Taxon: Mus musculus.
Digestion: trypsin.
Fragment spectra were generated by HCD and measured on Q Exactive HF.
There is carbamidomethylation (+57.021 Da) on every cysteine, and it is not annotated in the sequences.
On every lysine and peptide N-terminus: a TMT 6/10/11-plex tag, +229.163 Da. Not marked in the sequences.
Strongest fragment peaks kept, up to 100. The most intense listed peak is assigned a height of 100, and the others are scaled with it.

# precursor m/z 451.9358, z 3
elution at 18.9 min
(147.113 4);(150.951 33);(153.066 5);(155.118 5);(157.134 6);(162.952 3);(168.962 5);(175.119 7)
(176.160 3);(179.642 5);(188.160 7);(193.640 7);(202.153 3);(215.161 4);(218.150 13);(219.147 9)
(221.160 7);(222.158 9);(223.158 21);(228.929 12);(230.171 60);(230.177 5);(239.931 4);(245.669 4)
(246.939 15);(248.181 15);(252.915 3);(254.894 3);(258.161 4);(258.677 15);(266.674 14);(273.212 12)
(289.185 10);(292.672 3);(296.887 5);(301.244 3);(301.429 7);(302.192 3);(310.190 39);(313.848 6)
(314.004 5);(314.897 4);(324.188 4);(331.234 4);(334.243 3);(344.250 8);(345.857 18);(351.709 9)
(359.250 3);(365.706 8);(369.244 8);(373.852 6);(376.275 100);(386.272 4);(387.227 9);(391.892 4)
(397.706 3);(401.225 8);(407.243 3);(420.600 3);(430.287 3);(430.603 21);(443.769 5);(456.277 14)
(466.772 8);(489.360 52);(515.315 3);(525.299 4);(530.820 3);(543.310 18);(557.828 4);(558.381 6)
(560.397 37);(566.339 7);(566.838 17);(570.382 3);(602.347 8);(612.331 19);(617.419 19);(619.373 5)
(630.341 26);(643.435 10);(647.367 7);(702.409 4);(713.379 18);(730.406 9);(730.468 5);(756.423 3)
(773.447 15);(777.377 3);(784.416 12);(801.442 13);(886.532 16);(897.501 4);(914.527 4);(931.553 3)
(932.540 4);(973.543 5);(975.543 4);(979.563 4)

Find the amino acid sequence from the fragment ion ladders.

Precursor m/z = 451.9358, charge = 3+, neutral mass = 1352.786 Da.

Beginning at water plus a proton (19.018), read the y ions from the C-terminus:
y1 376.275: +357.257 = K(+229.16)
y2 489.360: +113.085 = L/I
y3 560.397: +71.037 = A
What remains between the final y ion and the whole peptide (MH+)? 793.40 = an unassigned stretch

b ladder (N-terminus first), start = proton (1.007):
b1 386.272: +385.265 = R with the terminal +229.16
b ion 647.367: +261.095 = a gap that could be C(+57.02) + T, or F + N, or M(+15.99) + N

The complement of y 560.397 lies 147.04 from b 647.367: M(+15.99)

Partial sequence: R(261.095 Da)M(+15.99)ALK. Any L could be I.

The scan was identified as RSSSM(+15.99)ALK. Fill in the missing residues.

261.095 Da is SSS, whose residues add up to 261.096.
The peptide's calculated mass is 1352.785 Da.

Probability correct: 0.98
Fragment annotation: 376.275 (y1) | 489.360 (y2) | 560.397 (y3) | 386.272 (b1) | 193.640 (b1++) | 647.367 (b4) | 324.188 (b4++) | 397.706 (b5++) | 359.250 (y1-NH3) | 643.435 (y4-CH4SO) | 730.468 (y5-CH4SO) | 456.277 (b2-NH3) | 543.310 (b3-NH3) | 630.341 (b4-NH3) | 730.406 (b5-CH4SO) | 777.377 (b5-NH3) | 801.442 (b6-CH4SO) | 914.527 (b7-CH4SO) | 619.373 (a4) | 430.603 (p-CH4SO+++) | 230.171 (cleaved tag)